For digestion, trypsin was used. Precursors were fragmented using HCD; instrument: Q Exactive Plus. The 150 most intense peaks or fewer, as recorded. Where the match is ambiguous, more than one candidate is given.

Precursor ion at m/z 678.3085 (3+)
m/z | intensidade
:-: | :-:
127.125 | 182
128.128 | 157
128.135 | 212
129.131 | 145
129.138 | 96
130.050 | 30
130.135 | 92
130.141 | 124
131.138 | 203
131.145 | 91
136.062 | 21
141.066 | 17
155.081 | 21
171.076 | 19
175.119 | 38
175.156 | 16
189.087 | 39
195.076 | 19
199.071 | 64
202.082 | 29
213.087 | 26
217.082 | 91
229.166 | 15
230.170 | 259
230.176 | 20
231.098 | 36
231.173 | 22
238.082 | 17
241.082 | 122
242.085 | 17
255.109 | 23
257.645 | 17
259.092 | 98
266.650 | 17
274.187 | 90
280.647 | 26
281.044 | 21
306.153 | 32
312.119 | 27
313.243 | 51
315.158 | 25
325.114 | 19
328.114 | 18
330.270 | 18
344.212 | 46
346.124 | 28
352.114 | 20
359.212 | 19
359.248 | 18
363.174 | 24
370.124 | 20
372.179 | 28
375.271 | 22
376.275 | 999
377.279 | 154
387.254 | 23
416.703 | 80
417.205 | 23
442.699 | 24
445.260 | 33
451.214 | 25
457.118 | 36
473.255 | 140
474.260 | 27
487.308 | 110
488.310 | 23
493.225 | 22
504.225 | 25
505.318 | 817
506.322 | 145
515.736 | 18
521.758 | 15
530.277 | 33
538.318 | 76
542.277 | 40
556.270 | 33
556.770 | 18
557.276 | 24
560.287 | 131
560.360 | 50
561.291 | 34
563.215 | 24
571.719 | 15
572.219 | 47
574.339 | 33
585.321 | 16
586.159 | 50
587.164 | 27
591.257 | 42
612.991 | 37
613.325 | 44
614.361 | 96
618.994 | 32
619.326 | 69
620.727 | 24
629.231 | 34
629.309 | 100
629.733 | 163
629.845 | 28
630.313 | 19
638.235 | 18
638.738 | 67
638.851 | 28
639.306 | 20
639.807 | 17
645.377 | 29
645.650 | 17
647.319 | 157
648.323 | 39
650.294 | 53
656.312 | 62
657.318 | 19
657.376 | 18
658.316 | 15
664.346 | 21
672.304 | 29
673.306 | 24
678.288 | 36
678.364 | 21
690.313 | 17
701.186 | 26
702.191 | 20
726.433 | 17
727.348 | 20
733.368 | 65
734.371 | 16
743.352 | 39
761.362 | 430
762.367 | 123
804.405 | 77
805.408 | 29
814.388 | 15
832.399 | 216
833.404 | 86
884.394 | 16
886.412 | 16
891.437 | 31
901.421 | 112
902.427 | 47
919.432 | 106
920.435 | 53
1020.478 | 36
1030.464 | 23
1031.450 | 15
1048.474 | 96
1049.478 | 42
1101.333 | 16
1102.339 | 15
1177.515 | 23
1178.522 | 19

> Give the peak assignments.
ion	m/z
y1 +K(tmt)	376.275
y2 +E	505.318
y3 +C(triox)	656.312
y4 +A	727.348
y6(2+) +EE	493.225
b1 +(tmt)-N	344.212
b2 +E	473.255
b3 +S	560.287
b4 +S	647.319
b5 +N	761.362
b6 +A	832.399
b7 +S	919.432
b8 +E	1048.474
b9 +E	1177.515
y1-NH3	359.248
y2-H2O	487.308
b3-H2O	542.277
b4-H2O	629.309
b5-H2O	743.352
b6-H2O	814.388
b7-H2O	901.421
b8-H2O	1030.464
b8-NH3	1031.450
a2	445.260
a4	619.326
a5	733.368
a6	804.405
a7	891.437
a8	1020.478
parent-H2O(3+)	672.304
int(ES-CO)	189.087
int(ES-H2O)	199.071
int(SN)	202.082
int(ES)	217.082
int(EE-CO)	231.098
int(EE-H2O)	241.082
int(EE)	259.092
int(C(triox)E)	281.044
int(SEE-H2O)	328.114
int(SEE)	346.124
whole tag	230.170
reporter	127.125
reporter	128.128
reporter	128.135
reporter	129.131
reporter	129.138
reporter	130.135
reporter	130.141
reporter	131.138
reporter	131.145
whole tag M+1	231.173
int(EE-H2O) M+1	242.085
y1 M+1	377.279
b2 M+1	474.260
y2-H2O M+1	488.310
y2 M+1	506.322
b3 M+1	561.291
b4-H2O M+1	630.313
b4 M+1	648.323
y3 M+1	657.318
y3 M+2	658.316
a5 M+1	734.371
b5 M+1	762.367
a6 M+1	805.408
b6 M+1	833.404
b7-H2O M+1	902.427
b7 M+1	920.435
b8 M+1	1049.478
b9 M+1	1178.522

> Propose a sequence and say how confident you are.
{"(tmt)-NESSNASEEEAC(triox)EK(tmt)": "probable"}